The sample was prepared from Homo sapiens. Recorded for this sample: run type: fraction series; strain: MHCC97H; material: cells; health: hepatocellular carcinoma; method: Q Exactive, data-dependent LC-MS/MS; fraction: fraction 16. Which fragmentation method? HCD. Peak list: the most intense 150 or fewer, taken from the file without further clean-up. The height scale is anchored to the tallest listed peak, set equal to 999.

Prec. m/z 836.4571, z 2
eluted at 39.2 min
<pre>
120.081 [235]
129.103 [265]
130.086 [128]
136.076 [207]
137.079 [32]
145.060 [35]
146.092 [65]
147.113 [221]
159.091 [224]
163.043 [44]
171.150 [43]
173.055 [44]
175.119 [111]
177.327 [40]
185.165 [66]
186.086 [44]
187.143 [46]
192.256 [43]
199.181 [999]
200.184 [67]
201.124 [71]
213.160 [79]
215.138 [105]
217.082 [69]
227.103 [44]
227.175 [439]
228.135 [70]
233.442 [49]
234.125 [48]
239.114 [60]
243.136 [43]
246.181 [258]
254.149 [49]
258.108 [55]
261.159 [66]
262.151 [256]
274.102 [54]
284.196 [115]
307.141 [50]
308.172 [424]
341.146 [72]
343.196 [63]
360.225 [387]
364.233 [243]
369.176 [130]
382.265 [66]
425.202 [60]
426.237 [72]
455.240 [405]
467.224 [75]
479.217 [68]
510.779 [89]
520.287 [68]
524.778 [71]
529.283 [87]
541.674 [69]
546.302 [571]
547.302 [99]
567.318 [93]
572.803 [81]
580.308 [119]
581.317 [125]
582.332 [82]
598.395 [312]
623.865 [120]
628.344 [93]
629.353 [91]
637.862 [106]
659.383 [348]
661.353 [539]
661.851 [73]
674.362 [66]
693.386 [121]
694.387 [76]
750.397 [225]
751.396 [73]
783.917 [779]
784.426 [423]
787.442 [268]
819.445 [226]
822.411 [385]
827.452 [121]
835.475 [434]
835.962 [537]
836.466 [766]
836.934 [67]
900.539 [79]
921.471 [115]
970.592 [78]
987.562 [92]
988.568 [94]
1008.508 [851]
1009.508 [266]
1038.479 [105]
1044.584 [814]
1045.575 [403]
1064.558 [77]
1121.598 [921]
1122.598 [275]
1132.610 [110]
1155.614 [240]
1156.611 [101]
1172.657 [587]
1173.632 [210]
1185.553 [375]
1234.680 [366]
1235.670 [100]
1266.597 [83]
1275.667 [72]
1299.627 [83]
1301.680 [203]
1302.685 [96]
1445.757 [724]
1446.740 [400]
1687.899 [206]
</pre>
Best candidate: LLGSEQGSLQLWNVK - 99%
Mods: none
Monoisotopic mass: 1670.8992 Da
Precursor mass error: +0.3 ppm
Share of listed intensity explained: 34%
Backbone bonds with an ion: 13 of 14
Precursor neutral mass: 1670.900 Da
Explained peaks: y(1) = 147.113; y(2) = 246.181; y(3) = 360.225; y(4) = 546.302; y(5) = 659.383; y(6) = 787.442; y(7) = 900.539; y(8) = 987.562; y(9) = 1044.584; y(10) = 1172.657; y(11) = 1301.680; y(13) = 1445.757; b(2) = 227.175; b(3) = 284.196; y(1)-H2O = 129.103; y(1)-NH3 = 130.086; y(3)-NH3 = 343.196; y(4)-NH3 = 529.283; y(10)-NH3 = 1155.614; a(2) = 199.181; prec-H2O 2+ = 827.452; internal GSE = 274.102; imm(W) = 159.091; a(2) isotope = 200.184; y(4) isotope = 547.302; y(8) isotope = 988.568; y(10)-NH3 isotope = 1156.611; y(11) isotope = 1302.685
Likely also present: IIHTDIKPENILLSVNEQYIR, charge 3, m/z 836.80; its peaks: y(1) = 175.119; b(3) = 364.233; b(5) = 580.308; y(6) = 822.411; y(8) = 1008.508; y(9) = 1121.598; y(10) = 1234.680; y(14) = 1687.899